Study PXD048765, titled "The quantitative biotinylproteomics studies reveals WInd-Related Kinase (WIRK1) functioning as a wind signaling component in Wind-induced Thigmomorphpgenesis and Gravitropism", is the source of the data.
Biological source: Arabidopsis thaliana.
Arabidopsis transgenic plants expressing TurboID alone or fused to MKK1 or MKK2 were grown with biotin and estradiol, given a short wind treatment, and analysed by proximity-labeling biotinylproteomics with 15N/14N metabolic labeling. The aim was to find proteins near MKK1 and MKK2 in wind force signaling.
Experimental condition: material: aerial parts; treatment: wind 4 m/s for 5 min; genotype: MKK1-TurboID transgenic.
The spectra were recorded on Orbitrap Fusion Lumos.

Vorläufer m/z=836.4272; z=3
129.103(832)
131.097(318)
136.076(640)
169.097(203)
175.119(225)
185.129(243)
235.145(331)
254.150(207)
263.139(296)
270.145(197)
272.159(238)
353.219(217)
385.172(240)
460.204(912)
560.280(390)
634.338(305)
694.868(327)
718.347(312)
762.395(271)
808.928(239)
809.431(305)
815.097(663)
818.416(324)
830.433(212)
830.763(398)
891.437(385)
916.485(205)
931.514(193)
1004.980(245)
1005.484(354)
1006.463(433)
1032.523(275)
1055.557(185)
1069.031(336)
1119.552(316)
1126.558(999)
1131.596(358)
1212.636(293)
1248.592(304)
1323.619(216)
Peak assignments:
175.12 → y1
634.34 → y6
762.40 → y7
891.44 → y8
1006.46 → y9
1119.55 → y10
560.28 → y10^2
1248.59 → y11
1004.98 → y18^2
1069.03 → y19^2
185.13 → b2
272.16 → b3
1032.52 → b10
1131.60 → b11
694.87 → b13^2
808.93 → b15^2
1055.56 → y10-CH4SO
254.15 → b3-H2O
353.22 → b4-H2O
815.10 → precursor-CH4SO^3
830.43 → precursor-H2O^3
809.43 → b15^2 isotope
830.76 → precursor-H2O^3 isotope
1005.48 → y18^2 isotope
Best hit: LASVKDTSTEVKELDEQAAAVM[Oxidation]R
Match probability: 99%
Close rivals: n/a
Bond coverage: 13 of 22
Observed mass: 2506.260 Da
Stretches of unproven order: L1-A2, D6-E10, A18-M22